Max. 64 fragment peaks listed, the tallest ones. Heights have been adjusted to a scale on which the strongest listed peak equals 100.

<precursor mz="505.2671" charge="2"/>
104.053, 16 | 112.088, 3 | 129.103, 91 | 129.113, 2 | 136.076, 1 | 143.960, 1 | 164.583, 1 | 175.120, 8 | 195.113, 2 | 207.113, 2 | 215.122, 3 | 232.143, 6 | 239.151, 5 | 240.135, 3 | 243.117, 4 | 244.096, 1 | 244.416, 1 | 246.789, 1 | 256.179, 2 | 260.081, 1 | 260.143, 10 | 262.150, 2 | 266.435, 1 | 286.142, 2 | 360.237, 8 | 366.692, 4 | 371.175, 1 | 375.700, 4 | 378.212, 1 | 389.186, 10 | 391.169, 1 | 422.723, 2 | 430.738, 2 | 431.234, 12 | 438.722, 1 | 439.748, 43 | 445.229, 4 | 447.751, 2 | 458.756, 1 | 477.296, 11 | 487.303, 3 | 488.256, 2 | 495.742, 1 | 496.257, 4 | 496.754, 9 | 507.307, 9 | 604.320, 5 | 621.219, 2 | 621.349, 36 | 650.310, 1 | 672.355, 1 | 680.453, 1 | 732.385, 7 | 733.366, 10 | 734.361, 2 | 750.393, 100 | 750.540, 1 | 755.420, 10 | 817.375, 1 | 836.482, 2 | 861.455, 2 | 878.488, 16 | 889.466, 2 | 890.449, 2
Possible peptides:
1. MKENFKGR, probability 0.99
Mods: none
Calculated monoisotopic mass: 1008.5175 Da
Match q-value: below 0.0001
Source protein: Ornithine carbamoyltransferase (SAMN02745219_02488, A0A1M6J1M7)
Protein positions: 1-8
Order taken from the database: none
Peak identities:
- 750.393: y6
- 439.748: y7²⁺
- 621.349: y5
- 878.488: y7
- 104.053: imm M
- 431.234: y7-NH3²⁺
- 389.186: b3
- 260.143: b2
- 733.366: y6-NH3
- 507.307: y4
- 496.754: precursor-NH3²⁺
- 175.120: y1
- 360.237: y3
- 732.385: y6-H2O
- 232.143: y2
- 604.320: y5-NH3
- 366.692: y6-H2O²⁺
- 243.117: b2-NH3
- 496.257: precursor-H2O²⁺
- 375.700: y6²⁺
- 112.088: imm R-NH3
- 861.455: y7-NH3
- 430.738: y7-H2O²⁺
- 129.113: imm R
- 371.175: b3-H2O
- 244.096: internal EN

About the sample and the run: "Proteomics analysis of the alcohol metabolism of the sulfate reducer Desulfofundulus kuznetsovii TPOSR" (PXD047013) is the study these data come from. Material from Desulfofundulus sp. TPOSR was analysed. Sample conditions: strain: TPOSR (DSM 110707); genome: GCF_011393055.1; material: cells; treatment: lactate (20 mM) as electron donor; time: mid-exponential phase. The digestion used trypsin. The instrument in this experiment was Orbitrap Exploris 480; ions were fragmented by HCD.